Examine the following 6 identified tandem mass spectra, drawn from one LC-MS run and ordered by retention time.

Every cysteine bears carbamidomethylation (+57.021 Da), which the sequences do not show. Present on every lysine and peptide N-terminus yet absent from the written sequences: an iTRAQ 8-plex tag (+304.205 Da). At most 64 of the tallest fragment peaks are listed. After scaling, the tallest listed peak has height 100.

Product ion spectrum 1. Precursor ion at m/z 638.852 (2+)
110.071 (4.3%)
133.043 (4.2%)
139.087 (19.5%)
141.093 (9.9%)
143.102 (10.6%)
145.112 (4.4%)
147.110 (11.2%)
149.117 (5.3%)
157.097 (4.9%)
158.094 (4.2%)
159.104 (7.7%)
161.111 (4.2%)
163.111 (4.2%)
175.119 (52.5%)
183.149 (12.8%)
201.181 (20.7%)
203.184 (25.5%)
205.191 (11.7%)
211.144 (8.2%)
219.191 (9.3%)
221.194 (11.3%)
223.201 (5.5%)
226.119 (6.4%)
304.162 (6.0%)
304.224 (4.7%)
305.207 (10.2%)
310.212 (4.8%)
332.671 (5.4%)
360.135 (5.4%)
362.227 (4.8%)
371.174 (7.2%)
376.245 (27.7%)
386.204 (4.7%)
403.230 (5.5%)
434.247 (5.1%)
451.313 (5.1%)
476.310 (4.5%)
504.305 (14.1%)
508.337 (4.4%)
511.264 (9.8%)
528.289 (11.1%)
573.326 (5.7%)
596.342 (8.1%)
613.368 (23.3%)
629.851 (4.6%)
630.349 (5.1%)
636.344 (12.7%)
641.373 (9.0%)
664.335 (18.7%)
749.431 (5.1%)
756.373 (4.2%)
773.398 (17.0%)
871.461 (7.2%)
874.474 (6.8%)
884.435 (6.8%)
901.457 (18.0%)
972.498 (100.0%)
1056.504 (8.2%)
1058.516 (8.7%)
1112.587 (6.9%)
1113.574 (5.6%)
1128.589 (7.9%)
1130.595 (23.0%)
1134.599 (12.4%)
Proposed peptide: AQCPIVER
Match probability: 0.99
Share of listed intensity explained: 36%
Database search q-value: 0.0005
Peak annotations:
110.071 (4.3%) [unknown]
133.043 (4.2%) [imm C(cam)]
139.087 (19.5%) [unknown]
141.093 (9.9%) [unknown]
143.102 (10.6%) [unknown]
145.112 (4.4%) [unknown]
147.110 (11.2%) [unknown]
149.117 (5.3%) [unknown]
157.097 (4.9%) [unknown]
158.094 (4.2%) [y1-NH3]
159.104 (7.7%) [unknown]
161.111 (4.2%) [unknown]
163.111 (4.2%) [unknown]
175.119 (52.5%) [y1]
183.149 (12.8%) [unknown]
201.181 (20.7%) [unknown]
203.184 (25.5%) [unknown]
205.191 (11.7%) [unknown]
211.144 (8.2%) [unknown]
219.191 (9.3%) [unknown]
221.194 (11.3%) [unknown]
223.201 (5.5%) [unknown]
226.119 (6.4%) [unknown]
304.162 (6.0%) [y2]
304.224 (4.7%) [unknown]
305.207 (10.2%) [unknown]
310.212 (4.8%) [int PIV]
332.671 (5.4%) [unknown]
360.135 (5.4%) [unknown]
362.227 (4.8%) [unknown]
371.174 (7.2%) [int CPI]
376.245 (27.7%) [b1]
386.204 (4.7%) [y3-NH3]
403.230 (5.5%) [y3]
434.247 (5.1%) [unknown]
451.313 (5.1%) [unknown]
476.310 (4.5%) [a2]
504.305 (14.1%) [b2]
508.337 (4.4%) [unknown]
511.264 (9.8%) [unknown]
528.289 (11.1%) [unknown]
573.326 (5.7%) [unknown]
596.342 (8.1%) [y5-NH3]
613.368 (23.3%) [y5]
629.851 (4.6%) [prec-H2O 2+]
630.349 (5.1%) [prec-H2O 2+ 13C]
636.344 (12.7%) [a3]
641.373 (9.0%) [unknown]
664.335 (18.7%) [b3]
749.431 (5.1%) [unknown]
756.373 (4.2%) [y6-NH3]
773.398 (17.0%) [y6]
871.461 (7.2%) [unknown]
874.474 (6.8%) [b5]
884.435 (6.8%) [y7-NH3]
901.457 (18.0%) [y7]
972.498 (100.0%) [unknown]
1056.504 (8.2%) [unknown]
1058.516 (8.7%) [unknown]
1112.587 (6.9%) [unknown]
1113.574 (5.6%) [unknown]
1128.589 (7.9%) [unknown]
1130.595 (23.0%) [unknown]
1134.599 (12.4%) [unknown]
Further peaks fit a co-eluting peptide: TTELPQQR (2+), giving y4 528.289, y5 641.373, b4 749.431, y7 871.461

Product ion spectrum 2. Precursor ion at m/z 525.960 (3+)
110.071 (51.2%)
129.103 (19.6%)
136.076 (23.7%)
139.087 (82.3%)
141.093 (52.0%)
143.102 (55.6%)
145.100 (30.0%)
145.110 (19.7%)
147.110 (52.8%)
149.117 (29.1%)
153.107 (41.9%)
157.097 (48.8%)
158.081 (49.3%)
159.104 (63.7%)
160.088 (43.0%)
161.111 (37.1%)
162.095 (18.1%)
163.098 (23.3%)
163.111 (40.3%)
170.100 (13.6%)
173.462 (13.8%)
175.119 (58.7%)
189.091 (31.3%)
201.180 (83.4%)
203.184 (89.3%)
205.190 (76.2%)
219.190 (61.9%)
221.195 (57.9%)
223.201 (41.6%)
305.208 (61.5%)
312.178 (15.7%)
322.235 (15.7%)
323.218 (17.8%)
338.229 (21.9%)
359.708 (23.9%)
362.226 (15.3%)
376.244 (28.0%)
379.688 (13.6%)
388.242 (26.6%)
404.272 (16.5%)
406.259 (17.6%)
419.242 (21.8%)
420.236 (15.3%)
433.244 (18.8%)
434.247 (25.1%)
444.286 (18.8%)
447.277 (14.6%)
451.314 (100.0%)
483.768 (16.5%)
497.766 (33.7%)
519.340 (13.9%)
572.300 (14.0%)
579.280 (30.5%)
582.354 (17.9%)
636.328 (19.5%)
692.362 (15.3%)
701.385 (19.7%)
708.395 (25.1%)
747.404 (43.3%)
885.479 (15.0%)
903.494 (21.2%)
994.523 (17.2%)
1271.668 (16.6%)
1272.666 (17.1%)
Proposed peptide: RQEFEMK
Match probability: 0.90
Share of listed intensity explained: 11%
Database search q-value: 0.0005
Peak annotations:
110.071 (51.2%) [unknown]
129.103 (19.6%) [unknown]
136.076 (23.7%) [unknown]
139.087 (82.3%) [unknown]
141.093 (52.0%) [unknown]
143.102 (55.6%) [unknown]
145.100 (30.0%) [unknown]
145.110 (19.7%) [unknown]
147.110 (52.8%) [unknown]
149.117 (29.1%) [unknown]
153.107 (41.9%) [unknown]
157.097 (48.8%) [unknown]
158.081 (49.3%) [unknown]
159.104 (63.7%) [unknown]
160.088 (43.0%) [unknown]
161.111 (37.1%) [unknown]
162.095 (18.1%) [unknown]
163.098 (23.3%) [unknown]
163.111 (40.3%) [unknown]
170.100 (13.6%) [unknown]
173.462 (13.8%) [unknown]
175.119 (58.7%) [unknown]
189.091 (31.3%) [unknown]
201.180 (83.4%) [unknown]
203.184 (89.3%) [unknown]
205.190 (76.2%) [unknown]
219.190 (61.9%) [unknown]
221.195 (57.9%) [unknown]
223.201 (41.6%) [unknown]
305.208 (61.5%) [unknown]
312.178 (15.7%) [unknown]
322.235 (15.7%) [unknown]
323.218 (17.8%) [unknown]
338.229 (21.9%) [unknown]
359.708 (23.9%) [b3 2+]
362.226 (15.3%) [unknown]
376.244 (28.0%) [unknown]
379.688 (13.6%) [unknown]
388.242 (26.6%) [unknown]
404.272 (16.5%) [unknown]
406.259 (17.6%) [unknown]
419.242 (21.8%) [unknown]
420.236 (15.3%) [unknown]
433.244 (18.8%) [b4 2+]
434.247 (25.1%) [unknown]
444.286 (18.8%) [unknown]
447.277 (14.6%) [unknown]
451.314 (100.0%) [y1]
483.768 (16.5%) [unknown]
497.766 (33.7%) [b5 2+]
519.340 (13.9%) [unknown]
572.300 (14.0%) [unknown]
579.280 (30.5%) [unknown]
582.354 (17.9%) [y2]
636.328 (19.5%) [unknown]
692.362 (15.3%) [unknown]
701.385 (19.7%) [b3-NH3]
708.395 (25.1%) [unknown]
747.404 (43.3%) [unknown]
885.479 (15.0%) [unknown]
903.494 (21.2%) [unknown]
994.523 (17.2%) [b5]
1271.668 (16.6%) [unknown]
1272.666 (17.1%) [unknown]

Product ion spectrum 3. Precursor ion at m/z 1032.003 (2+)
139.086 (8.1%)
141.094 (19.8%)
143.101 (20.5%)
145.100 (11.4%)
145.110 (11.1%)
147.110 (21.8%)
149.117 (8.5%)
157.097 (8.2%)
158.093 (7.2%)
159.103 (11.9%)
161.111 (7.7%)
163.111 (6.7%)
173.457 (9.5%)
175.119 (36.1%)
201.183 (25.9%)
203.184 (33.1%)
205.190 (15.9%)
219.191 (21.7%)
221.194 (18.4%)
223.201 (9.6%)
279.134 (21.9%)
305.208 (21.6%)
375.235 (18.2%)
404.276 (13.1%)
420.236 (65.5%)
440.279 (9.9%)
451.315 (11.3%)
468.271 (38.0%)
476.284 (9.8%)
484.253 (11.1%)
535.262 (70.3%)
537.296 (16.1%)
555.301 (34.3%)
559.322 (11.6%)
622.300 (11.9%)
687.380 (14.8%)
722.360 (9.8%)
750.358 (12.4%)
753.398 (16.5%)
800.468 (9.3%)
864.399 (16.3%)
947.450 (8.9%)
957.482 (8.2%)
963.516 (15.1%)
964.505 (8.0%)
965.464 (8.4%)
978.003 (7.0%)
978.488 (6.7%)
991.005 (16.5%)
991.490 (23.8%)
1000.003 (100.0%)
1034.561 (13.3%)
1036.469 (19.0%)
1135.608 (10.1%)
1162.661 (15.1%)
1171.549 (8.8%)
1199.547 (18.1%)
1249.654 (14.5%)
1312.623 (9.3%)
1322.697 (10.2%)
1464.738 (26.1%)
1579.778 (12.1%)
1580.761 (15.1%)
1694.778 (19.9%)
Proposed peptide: DDSQNTAYLQM(ox)TSLR
Match probability: 0.99
Share of listed intensity explained: 46%
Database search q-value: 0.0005
Peak annotations:
139.086 (8.1%) [unknown]
141.094 (19.8%) [unknown]
143.101 (20.5%) [unknown]
145.100 (11.4%) [unknown]
145.110 (11.1%) [unknown]
147.110 (21.8%) [unknown]
149.117 (8.5%) [unknown]
157.097 (8.2%) [unknown]
158.093 (7.2%) [y1-NH3]
159.103 (11.9%) [unknown]
161.111 (7.7%) [unknown]
163.111 (6.7%) [unknown]
173.457 (9.5%) [unknown]
175.119 (36.1%) [y1]
201.183 (25.9%) [unknown]
203.184 (33.1%) [unknown]
205.190 (15.9%) [unknown]
219.191 (21.7%) [unknown]
221.194 (18.4%) [unknown]
223.201 (9.6%) [unknown]
279.134 (21.9%) [unknown]
305.208 (21.6%) [unknown]
375.235 (18.2%) [y3]
404.276 (13.1%) [unknown]
420.236 (65.5%) [b1]
440.279 (9.9%) [unknown]
451.315 (11.3%) [unknown]
468.271 (38.0%) [unknown]
476.284 (9.8%) [y4]
484.253 (11.1%) [unknown]
535.262 (70.3%) [b2]
537.296 (16.1%) [unknown]
555.301 (34.3%) [unknown]
559.322 (11.6%) [y5-CH4SO]
622.300 (11.9%) [b3]
687.380 (14.8%) [y6-CH4SO]
722.360 (9.8%) [a4]
750.358 (12.4%) [b4]
753.398 (16.5%) [unknown]
800.468 (9.3%) [unknown]
864.399 (16.3%) [b5]
947.450 (8.9%) [b6-H2O]
957.482 (8.2%) [unknown]
963.516 (15.1%) [unknown]
964.505 (8.0%) [unknown]
965.464 (8.4%) [b6]
978.003 (7.0%) [unknown]
978.488 (6.7%) [unknown]
991.005 (16.5%) [unknown]
991.490 (23.8%) [unknown]
1000.003 (100.0%) [prec-CH4SO 2+]
1034.561 (13.3%) [y9-CH4SO]
1036.469 (19.0%) [b7]
1135.608 (10.1%) [y10-CH4SO]
1162.661 (15.1%) [unknown]
1171.549 (8.8%) [a8]
1199.547 (18.1%) [b8]
1249.654 (14.5%) [y11-CH4SO]
1312.623 (9.3%) [b9]
1322.697 (10.2%) [unknown]
1464.738 (26.1%) [y13-CH4SO]
1579.778 (12.1%) [y14-CH4SO]
1580.761 (15.1%) [unknown]
1694.778 (19.9%) [unknown]

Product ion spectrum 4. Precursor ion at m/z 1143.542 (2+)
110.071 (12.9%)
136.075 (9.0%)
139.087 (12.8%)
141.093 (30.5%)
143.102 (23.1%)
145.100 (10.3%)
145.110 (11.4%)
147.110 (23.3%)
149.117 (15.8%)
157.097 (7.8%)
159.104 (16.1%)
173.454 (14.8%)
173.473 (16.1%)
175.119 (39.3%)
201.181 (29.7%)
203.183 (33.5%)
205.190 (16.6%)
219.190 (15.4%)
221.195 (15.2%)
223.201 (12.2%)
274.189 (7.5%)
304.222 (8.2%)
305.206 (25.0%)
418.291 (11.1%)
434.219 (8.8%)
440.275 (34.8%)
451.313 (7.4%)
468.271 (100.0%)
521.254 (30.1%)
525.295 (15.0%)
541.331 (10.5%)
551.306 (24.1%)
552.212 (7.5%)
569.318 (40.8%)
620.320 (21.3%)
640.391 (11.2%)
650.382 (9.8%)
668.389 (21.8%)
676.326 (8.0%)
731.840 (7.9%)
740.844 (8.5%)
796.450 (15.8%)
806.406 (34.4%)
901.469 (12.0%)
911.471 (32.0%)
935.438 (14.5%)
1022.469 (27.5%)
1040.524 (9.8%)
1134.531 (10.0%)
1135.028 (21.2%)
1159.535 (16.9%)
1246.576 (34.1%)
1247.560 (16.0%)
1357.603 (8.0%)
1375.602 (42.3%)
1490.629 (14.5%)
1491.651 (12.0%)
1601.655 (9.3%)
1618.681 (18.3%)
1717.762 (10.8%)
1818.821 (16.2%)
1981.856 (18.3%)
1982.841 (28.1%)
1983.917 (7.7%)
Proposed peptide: YTVQDESHSEWVSCVR
Match probability: 0.99
Share of listed intensity explained: 62%
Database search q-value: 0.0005
Source protein: Small ribosomal subunit protein RACK1 (RACK1, P63246)
Location: 140-155
Protein's organism: Sus scrofa
Peak annotations:
110.071 (12.9%) [imm H]
136.075 (9.0%) [imm Y]
139.087 (12.8%) [unknown]
141.093 (30.5%) [unknown]
143.102 (23.1%) [unknown]
145.100 (10.3%) [unknown]
145.110 (11.4%) [unknown]
147.110 (23.3%) [unknown]
149.117 (15.8%) [unknown]
157.097 (7.8%) [unknown]
159.104 (16.1%) [unknown]
173.454 (14.8%) [unknown]
173.473 (16.1%) [unknown]
175.119 (39.3%) [y1]
201.181 (29.7%) [unknown]
203.183 (33.5%) [unknown]
205.190 (16.6%) [unknown]
219.190 (15.4%) [unknown]
221.195 (15.2%) [unknown]
223.201 (12.2%) [unknown]
274.189 (7.5%) [y2]
304.222 (8.2%) [unknown]
305.206 (25.0%) [unknown]
418.291 (11.1%) [unknown]
434.219 (8.8%) [y3]
440.275 (34.8%) [a1]
451.313 (7.4%) [unknown]
468.271 (100.0%) [b1]
521.254 (30.1%) [y4]
525.295 (15.0%) [unknown]
541.331 (10.5%) [a2]
551.306 (24.1%) [b2-H2O]
552.212 (7.5%) [unknown]
569.318 (40.8%) [b2]
620.320 (21.3%) [y5]
640.391 (11.2%) [a3]
650.382 (9.8%) [b3-H2O]
668.389 (21.8%) [b3]
676.326 (8.0%) [b9 2+]
731.840 (7.9%) [b10-H2O 2+]
740.844 (8.5%) [b10 2+]
796.450 (15.8%) [b4]
806.406 (34.4%) [y6]
901.469 (12.0%) [unknown]
911.471 (32.0%) [b5]
935.438 (14.5%) [y7]
1022.469 (27.5%) [y8]
1040.524 (9.8%) [b6]
1134.531 (10.0%) [prec-H2O 2+]
1135.028 (21.2%) [prec-NH3 2+]
1159.535 (16.9%) [y9]
1246.576 (34.1%) [y10]
1247.560 (16.0%) [b8-NH3]
1357.603 (8.0%) [y11-H2O]
1375.602 (42.3%) [y11]
1490.629 (14.5%) [y12]
1491.651 (12.0%) [unknown]
1601.655 (9.3%) [y13-NH3]
1618.681 (18.3%) [y13]
1717.762 (10.8%) [y14]
1818.821 (16.2%) [y15]
1981.856 (18.3%) [unknown]
1982.841 (28.1%) [unknown]
1983.917 (7.7%) [unknown]

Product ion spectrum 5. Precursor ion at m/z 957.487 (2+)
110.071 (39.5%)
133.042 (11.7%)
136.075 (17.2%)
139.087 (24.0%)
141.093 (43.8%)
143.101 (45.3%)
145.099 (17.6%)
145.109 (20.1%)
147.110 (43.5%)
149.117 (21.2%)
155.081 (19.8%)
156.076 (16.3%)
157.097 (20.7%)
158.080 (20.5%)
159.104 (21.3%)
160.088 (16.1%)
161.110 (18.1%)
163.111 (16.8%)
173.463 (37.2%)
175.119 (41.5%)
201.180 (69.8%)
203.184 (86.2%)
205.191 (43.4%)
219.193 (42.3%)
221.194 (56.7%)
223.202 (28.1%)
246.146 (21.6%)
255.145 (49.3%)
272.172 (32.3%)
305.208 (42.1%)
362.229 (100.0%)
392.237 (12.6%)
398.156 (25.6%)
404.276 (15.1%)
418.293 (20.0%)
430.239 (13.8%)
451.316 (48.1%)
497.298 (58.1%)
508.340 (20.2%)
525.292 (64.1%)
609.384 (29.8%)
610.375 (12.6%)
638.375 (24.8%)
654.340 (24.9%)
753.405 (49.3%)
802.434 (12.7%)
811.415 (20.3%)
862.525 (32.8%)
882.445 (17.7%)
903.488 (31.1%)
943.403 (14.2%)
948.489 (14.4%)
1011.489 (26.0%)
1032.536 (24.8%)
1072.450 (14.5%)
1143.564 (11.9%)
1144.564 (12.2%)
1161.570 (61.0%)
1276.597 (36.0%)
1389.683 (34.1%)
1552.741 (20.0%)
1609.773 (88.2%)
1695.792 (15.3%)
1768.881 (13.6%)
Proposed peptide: GYLDEETSTALSAPR
Match probability: 0.99
Share of listed intensity explained: 38%
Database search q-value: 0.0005
Peak annotations:
110.071 (39.5%) [unknown]
133.042 (11.7%) [unknown]
136.075 (17.2%) [imm Y]
139.087 (24.0%) [unknown]
141.093 (43.8%) [unknown]
143.101 (45.3%) [unknown]
145.099 (17.6%) [unknown]
145.109 (20.1%) [unknown]
147.110 (43.5%) [unknown]
149.117 (21.2%) [unknown]
155.081 (19.8%) [unknown]
156.076 (16.3%) [unknown]
157.097 (20.7%) [unknown]
158.080 (20.5%) [unknown]
159.104 (21.3%) [unknown]
160.088 (16.1%) [unknown]
161.110 (18.1%) [unknown]
163.111 (16.8%) [unknown]
173.463 (37.2%) [unknown]
175.119 (41.5%) [y1]
201.180 (69.8%) [unknown]
203.184 (86.2%) [unknown]
205.191 (43.4%) [unknown]
219.193 (42.3%) [unknown]
221.194 (56.7%) [unknown]
223.202 (28.1%) [unknown]
246.146 (21.6%) [unknown]
255.145 (49.3%) [y2-NH3]
272.172 (32.3%) [y2]
305.208 (42.1%) [unknown]
362.229 (100.0%) [b1]
392.237 (12.6%) [unknown]
398.156 (25.6%) [unknown]
404.276 (15.1%) [unknown]
418.293 (20.0%) [unknown]
430.239 (13.8%) [y4]
451.316 (48.1%) [unknown]
497.298 (58.1%) [a2]
508.340 (20.2%) [unknown]
525.292 (64.1%) [b2]
609.384 (29.8%) [unknown]
610.375 (12.6%) [a3]
638.375 (24.8%) [b3]
654.340 (24.9%) [unknown]
753.405 (49.3%) [b4]
802.434 (12.7%) [y8]
811.415 (20.3%) [unknown]
862.525 (32.8%) [unknown]
882.445 (17.7%) [b5]
903.488 (31.1%) [y9]
943.403 (14.2%) [unknown]
948.489 (14.4%) [prec-H2O 2+]
1011.489 (26.0%) [b6]
1032.536 (24.8%) [y10]
1072.450 (14.5%) [unknown]
1143.564 (11.9%) [y11-H2O]
1144.564 (12.2%) [y11-NH3]
1161.570 (61.0%) [y11]
1276.597 (36.0%) [y12]
1389.683 (34.1%) [y13]
1552.741 (20.0%) [y14]
1609.773 (88.2%) [unknown]
1695.792 (15.3%) [unknown]
1768.881 (13.6%) [unknown]

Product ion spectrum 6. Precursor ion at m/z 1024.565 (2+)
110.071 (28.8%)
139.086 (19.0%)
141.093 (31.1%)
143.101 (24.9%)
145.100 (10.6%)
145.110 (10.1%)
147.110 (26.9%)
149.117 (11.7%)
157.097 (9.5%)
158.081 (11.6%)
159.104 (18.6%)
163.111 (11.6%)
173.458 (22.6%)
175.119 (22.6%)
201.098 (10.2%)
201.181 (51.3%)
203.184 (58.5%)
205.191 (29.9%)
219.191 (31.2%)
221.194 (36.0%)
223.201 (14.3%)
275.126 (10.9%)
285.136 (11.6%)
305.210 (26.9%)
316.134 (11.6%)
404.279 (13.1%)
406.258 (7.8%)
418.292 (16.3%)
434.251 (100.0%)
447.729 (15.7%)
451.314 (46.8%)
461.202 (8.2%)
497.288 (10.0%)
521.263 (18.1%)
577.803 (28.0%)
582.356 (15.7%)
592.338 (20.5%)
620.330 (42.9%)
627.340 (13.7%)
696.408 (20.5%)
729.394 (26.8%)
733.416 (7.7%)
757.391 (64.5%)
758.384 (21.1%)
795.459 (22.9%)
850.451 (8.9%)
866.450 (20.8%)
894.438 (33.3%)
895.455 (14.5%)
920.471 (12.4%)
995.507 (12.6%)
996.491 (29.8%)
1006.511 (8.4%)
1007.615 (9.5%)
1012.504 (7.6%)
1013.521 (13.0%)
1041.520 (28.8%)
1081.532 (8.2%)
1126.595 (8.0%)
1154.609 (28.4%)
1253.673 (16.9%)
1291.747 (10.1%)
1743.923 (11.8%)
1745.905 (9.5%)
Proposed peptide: EWHHFLVVNMK
Match probability: 0.99
Share of listed intensity explained: 50%
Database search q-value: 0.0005
Source protein: Phosphatidylethanolamine-binding protein 1 (PEBP1, A0A8D1IYQ4)
Location: 83-93
Protein's organism: Sus scrofa
Peak annotations:
110.071 (28.8%) [imm H]
139.086 (19.0%) [unknown]
141.093 (31.1%) [unknown]
143.101 (24.9%) [unknown]
145.100 (10.6%) [unknown]
145.110 (10.1%) [unknown]
147.110 (26.9%) [unknown]
149.117 (11.7%) [unknown]
157.097 (9.5%) [unknown]
158.081 (11.6%) [unknown]
159.104 (18.6%) [unknown]
163.111 (11.6%) [unknown]
173.458 (22.6%) [unknown]
175.119 (22.6%) [unknown]
201.098 (10.2%) [unknown]
201.181 (51.3%) [unknown]
203.184 (58.5%) [unknown]
205.191 (29.9%) [unknown]
219.191 (31.2%) [unknown]
221.194 (36.0%) [unknown]
223.201 (14.3%) [unknown]
275.126 (10.9%) [int HH]
285.136 (11.6%) [int HF]
305.210 (26.9%) [cleaved tag]
316.134 (11.6%) [unknown]
404.279 (13.1%) [unknown]
406.258 (7.8%) [a1]
418.292 (16.3%) [unknown]
434.251 (100.0%) [b1]
447.729 (15.7%) [unknown]
451.314 (46.8%) [y1]
461.202 (8.2%) [int WHH]
497.288 (10.0%) [int HFLV]
521.263 (18.1%) [b5 2+]
577.803 (28.0%) [b6 2+]
582.356 (15.7%) [y2]
592.338 (20.5%) [a2]
620.330 (42.9%) [b2]
627.340 (13.7%) [b7 2+]
696.408 (20.5%) [y3]
729.394 (26.8%) [a3]
733.416 (7.7%) [unknown]
757.391 (64.5%) [b3]
758.384 (21.1%) [unknown]
795.459 (22.9%) [y4]
850.451 (8.9%) [unknown]
866.450 (20.8%) [a4]
894.438 (33.3%) [b4]
895.455 (14.5%) [unknown]
920.471 (12.4%) [unknown]
995.507 (12.6%) [unknown]
996.491 (29.8%) [unknown]
1006.511 (8.4%) [unknown]
1007.615 (9.5%) [y6]
1012.504 (7.6%) [unknown]
1013.521 (13.0%) [a5]
1041.520 (28.8%) [b5]
1081.532 (8.2%) [unknown]
1126.595 (8.0%) [unknown]
1154.609 (28.4%) [b6]
1253.673 (16.9%) [b7]
1291.747 (10.1%) [y8]
1743.923 (11.8%) [unknown]
1745.905 (9.5%) [unknown]

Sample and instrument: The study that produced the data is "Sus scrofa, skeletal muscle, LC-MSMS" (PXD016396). Taxon: Sus scrofa domesticus. Sample details: run type: fraction series; strain: Duroc x Landrace x Large White crossbred; material: longissimus dorsi skeletal muscle; multiplexed diets: control (1.31% lysine), lysine deficiency (0.83% lysine), lysine rescue, pooled reference; fraction: 10. The peptides result from digestion with trypsin. Spectra were recorded on Orbitrap Fusion using HCD fragmentation.